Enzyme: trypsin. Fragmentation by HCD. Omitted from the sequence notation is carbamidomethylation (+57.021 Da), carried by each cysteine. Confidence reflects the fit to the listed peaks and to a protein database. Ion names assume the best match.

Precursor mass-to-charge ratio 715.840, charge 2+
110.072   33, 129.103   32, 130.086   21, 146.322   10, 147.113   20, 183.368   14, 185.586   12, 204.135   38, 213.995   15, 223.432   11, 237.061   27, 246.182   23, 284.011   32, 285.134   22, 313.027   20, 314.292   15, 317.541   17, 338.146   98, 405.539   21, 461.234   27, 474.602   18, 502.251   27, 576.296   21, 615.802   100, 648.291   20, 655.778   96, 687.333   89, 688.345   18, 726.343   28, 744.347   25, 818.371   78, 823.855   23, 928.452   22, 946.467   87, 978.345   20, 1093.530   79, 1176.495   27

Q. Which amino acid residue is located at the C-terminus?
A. Lysine (K)

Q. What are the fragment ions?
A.
147.113 → y1+ +K
204.135 → y2+ +G
461.234 → y5+ +AGE
687.333 → y7+ +PE
818.371 → y8+ +M
946.467 → y9+ +K
1093.530 → y10+ +F
615.802 → y11++ +H
338.146 → b3+ +AEH
744.347 → b6+ +FKM
129.103 → y1-H2O+
130.086 → y1-NH3+
928.452 → y9-H2O+
726.343 → b6-H2O+
285.134 → int HF
110.072 → imm(H)

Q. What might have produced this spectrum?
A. AEHFKMPEAGEGK [secure, 99%]

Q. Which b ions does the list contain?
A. b3 and b6.

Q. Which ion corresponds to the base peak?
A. Ion y11++ is the peak at m/z 615.802: the last 11 residues (HFKMPEAGEGK), charge 2+.

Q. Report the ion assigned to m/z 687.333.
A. The signal at m/z 687.333 corresponds to y7+, namely the last 7 residues (PEAGEGK), charge 1+.